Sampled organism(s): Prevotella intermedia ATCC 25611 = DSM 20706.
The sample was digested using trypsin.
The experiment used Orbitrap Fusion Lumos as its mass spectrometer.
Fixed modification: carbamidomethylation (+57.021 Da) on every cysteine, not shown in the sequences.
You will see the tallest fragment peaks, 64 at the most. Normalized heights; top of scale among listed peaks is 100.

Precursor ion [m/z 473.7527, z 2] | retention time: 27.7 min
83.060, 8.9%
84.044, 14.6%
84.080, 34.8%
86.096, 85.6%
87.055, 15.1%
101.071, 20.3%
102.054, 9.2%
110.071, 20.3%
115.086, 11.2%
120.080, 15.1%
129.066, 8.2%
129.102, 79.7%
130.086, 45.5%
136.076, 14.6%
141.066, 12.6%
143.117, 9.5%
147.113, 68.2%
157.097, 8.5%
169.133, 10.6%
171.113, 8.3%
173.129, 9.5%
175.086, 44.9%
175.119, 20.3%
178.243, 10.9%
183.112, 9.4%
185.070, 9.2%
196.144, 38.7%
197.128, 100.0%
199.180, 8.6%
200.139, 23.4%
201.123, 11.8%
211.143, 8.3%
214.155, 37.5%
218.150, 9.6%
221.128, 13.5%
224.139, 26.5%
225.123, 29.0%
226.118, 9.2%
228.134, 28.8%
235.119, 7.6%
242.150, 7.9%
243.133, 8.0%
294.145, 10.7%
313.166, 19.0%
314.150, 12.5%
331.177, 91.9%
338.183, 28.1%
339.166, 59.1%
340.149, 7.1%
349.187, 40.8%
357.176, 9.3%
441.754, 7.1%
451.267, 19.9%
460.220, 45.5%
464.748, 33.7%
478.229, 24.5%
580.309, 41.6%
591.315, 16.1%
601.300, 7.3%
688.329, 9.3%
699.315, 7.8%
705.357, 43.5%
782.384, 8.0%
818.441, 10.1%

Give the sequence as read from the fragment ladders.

The 2+ precursor ion, m/z 473.7527, has neutral mass 945.491 Da.

y ions, from the C-terminus, starting at water plus a proton (19.018):
y1 147.113: +128.095 = K
y? 349.187: +202.074 = a gap, perhaps A + M, or D + S
y? 478.229: +129.042 = E
y? 591.315: +113.086 = L/I
y? 705.357: +114.042 = N
y? 818.441: +113.084 = L/I
From the last y ion up to MH+: 128.06 = Q

What the steps support is QLNLE[202.074]K; they leave the rest open. L is written for L/I.

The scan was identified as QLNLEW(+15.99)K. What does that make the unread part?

- W(+15.99): calculated 202.074, observed 202.074
Total: 945.492 Da calculated, 945.491 Da from the precursor.

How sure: 90%
Annotation:
  84.044 imm(E-H2O)
  84.080 imm(K-NH3)
  86.096 imm(L/I)
  87.055 imm(N)
  101.071 a1
  102.054 imm(E)
  129.102 y1-H2O
  130.086 y1-NH3
  147.113 y1
  200.139 int. LN-CO
  214.155 a2
  224.139 b2-H2O
  225.123 b2-NH3
  228.134 int. LN
  242.150 b2
  243.133 int. LE
  331.177 y2-H2O
  338.183 b3-H2O
  339.166 b3-NH3
  349.187 y2
  357.176 int. NLE
  451.267 b4-H2O
  460.220 y3-H2O
  464.748 precursor-H2O 2+
  478.229 y3
  580.309 b5-H2O
  591.315 y4
  688.329 y5-NH3
  705.357 y5
  782.384 b6-H2O
  818.441 y6